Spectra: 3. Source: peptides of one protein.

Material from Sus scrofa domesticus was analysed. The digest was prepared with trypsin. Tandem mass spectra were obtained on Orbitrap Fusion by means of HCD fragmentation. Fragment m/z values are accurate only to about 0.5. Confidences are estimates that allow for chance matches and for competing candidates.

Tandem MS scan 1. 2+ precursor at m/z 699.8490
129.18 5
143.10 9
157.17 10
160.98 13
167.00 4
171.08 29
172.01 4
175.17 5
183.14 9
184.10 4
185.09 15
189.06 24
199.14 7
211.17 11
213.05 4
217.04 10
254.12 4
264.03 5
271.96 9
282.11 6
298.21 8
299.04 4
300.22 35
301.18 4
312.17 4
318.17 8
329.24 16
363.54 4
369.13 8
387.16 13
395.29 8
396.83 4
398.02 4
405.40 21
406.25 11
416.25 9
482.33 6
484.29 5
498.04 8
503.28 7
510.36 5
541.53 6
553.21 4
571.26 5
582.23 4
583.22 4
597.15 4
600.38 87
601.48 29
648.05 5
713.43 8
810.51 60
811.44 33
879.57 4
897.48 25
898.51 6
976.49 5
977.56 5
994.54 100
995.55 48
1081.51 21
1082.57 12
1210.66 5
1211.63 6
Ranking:
1) STESPSPLPSSPGR (0.99)
Fragment matches:
129.18 5 n/a
143.10 9 n/a
157.17 10 y1-H2O
160.98 13 a2
167.00 4 n/a
171.08 29 b2-H2O
172.01 4 n/a
175.17 5 y1
183.14 9 n/a
184.10 4 n/a
185.09 15 n/a
189.06 24 b2
199.14 7 n/a
211.17 11 n/a
213.05 4 n/a
217.04 10 n/a
254.12 4 n/a
264.03 5 n/a
271.96 9 n/a
282.11 6 n/a
298.21 8 n/a
299.04 4 n/a
300.22 35 b3-H2O
301.18 4 n/a
312.17 4 y3-NH3
318.17 8 b3
329.24 16 y3
363.54 4 n/a
369.13 8 n/a
387.16 13 b4-H2O
395.29 8 n/a
396.83 4 n/a
398.02 4 n/a
405.40 21 n/a
406.25 11 n/a
416.25 9 y4
482.33 6 n/a
484.29 5 b5-H2O
498.04 8 y10++
503.28 7 y5
510.36 5 n/a
541.53 6 y11++
553.21 4 n/a
571.26 5 b6-H2O
582.23 4 y6-H2O
583.22 4 y6-NH3
597.15 4 n/a
600.38 87 y6
601.48 29 y6 M+1
648.05 5 n/a
713.43 8 y7
810.51 60 y8
811.44 33 y8 M+1
879.57 4 y9-H2O
897.48 25 y9
898.51 6 y9 M+1
976.49 5 y10-H2O
977.56 5 y10-NH3
994.54 100 y10
995.55 48 y10 M+1
1081.51 21 y11
1082.57 12 y11 M+1
1210.66 5 y12
1211.63 6 n/a

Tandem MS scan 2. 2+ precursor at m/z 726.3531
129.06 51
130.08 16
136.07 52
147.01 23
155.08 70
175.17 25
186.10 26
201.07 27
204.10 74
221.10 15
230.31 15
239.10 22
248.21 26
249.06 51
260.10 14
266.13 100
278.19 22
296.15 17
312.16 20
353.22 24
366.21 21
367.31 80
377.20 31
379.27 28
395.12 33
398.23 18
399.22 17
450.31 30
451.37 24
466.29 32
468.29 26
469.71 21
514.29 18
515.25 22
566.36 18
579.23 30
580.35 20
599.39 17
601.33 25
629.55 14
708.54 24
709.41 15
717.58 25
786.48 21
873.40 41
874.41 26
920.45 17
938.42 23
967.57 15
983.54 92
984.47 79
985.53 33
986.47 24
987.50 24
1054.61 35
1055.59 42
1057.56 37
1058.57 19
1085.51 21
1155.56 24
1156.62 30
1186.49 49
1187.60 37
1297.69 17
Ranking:
1) HQEALSGQSFYGK (0.99)
Fragment matches:
129.06 51 y1-H2O
130.08 16 n/a
136.07 52 immonium Y
147.01 23 y1
155.08 70 n/a
175.17 25 n/a
186.10 26 y2-H2O
201.07 27 n/a
204.10 74 y2
221.10 15 n/a
230.31 15 n/a
239.10 22 n/a
248.21 26 b2-H2O
249.06 51 b2-NH3
260.10 14 n/a
266.13 100 b2
278.19 22 n/a
296.15 17 n/a
312.16 20 n/a
353.22 24 n/a
366.21 21 n/a
367.31 80 y3 or a3
377.20 31 b3-H2O
379.27 28 n/a
395.12 33 b3
398.23 18 n/a
399.22 17 n/a
450.31 30 n/a
451.37 24 n/a
466.29 32 b4
468.29 26 n/a
469.71 21 b9++
514.29 18 y4
515.25 22 n/a
566.36 18 n/a
579.23 30 b5
580.35 20 n/a
599.39 17 n/a
601.33 25 y5
629.55 14 n/a
708.54 24 n/a
709.41 15 n/a
717.58 25 prec-H2O++
786.48 21 y7
873.40 41 y8
874.41 26 y8 M+1
920.45 17 b9-H2O
938.42 23 b9
967.57 15 n/a
983.54 92 n/a
984.47 79 n/a
985.53 33 n/a
986.47 24 y9
987.50 24 n/a
1054.61 35 n/a
1055.59 42 n/a
1057.56 37 y10
1058.57 19 y10 M+1
1085.51 21 b10
1155.56 24 n/a
1156.62 30 n/a
1186.49 49 y11
1187.60 37 y11 M+1
1297.69 17 n/a

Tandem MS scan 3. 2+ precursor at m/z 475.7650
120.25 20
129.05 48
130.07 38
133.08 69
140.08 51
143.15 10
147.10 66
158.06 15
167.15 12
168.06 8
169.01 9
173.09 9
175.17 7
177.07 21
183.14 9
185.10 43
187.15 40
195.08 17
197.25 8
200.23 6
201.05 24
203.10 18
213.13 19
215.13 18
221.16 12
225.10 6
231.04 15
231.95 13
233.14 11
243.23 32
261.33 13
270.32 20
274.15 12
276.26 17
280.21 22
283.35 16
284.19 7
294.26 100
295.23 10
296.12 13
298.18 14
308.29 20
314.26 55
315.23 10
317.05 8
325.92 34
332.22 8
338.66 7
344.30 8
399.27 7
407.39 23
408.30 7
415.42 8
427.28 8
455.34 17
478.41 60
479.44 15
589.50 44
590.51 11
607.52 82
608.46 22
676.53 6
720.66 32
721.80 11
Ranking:
1) ETIEALFK (0.99)
Fragment matches:
120.25 20 immonium F
129.05 48 n/a
130.07 38 n/a
133.08 69 n/a
140.08 51 n/a
143.15 10 n/a
147.10 66 y1
158.06 15 n/a
167.15 12 n/a
168.06 8 n/a
169.01 9 n/a
173.09 9 n/a
175.17 7 n/a
177.07 21 n/a
183.14 9 n/a
185.10 43 n/a
187.15 40 n/a
195.08 17 n/a
197.25 8 n/a
200.23 6 n/a
201.05 24 n/a
203.10 18 a2
213.13 19 b2-H2O
215.13 18 n/a
221.16 12 n/a
225.10 6 n/a
231.04 15 b2
231.95 13 n/a
233.14 11 n/a
243.23 32 n/a
261.33 13 n/a
270.32 20 n/a
274.15 12 n/a
276.26 17 y2-H2O
280.21 22 n/a
283.35 16 n/a
284.19 7 n/a
294.26 100 y2
295.23 10 n/a
296.12 13 n/a
298.18 14 n/a
308.29 20 n/a
314.26 55 n/a
315.23 10 n/a
317.05 8 n/a
325.92 34 n/a
332.22 8 n/a
338.66 7 n/a
344.30 8 b3
399.27 7 n/a
407.39 23 y3
408.30 7 y3 M+1
415.42 8 n/a
427.28 8 n/a
455.34 17 b4-H2O
478.41 60 y4
479.44 15 y4 M+1
589.50 44 n/a
590.51 11 n/a
607.52 82 y5
608.46 22 y5 M+1
676.53 6 n/a
720.66 32 y6
721.80 11 y6 M+1

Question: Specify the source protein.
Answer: Dopey family member 2 (DOPEY2, A0A0B8RTR8).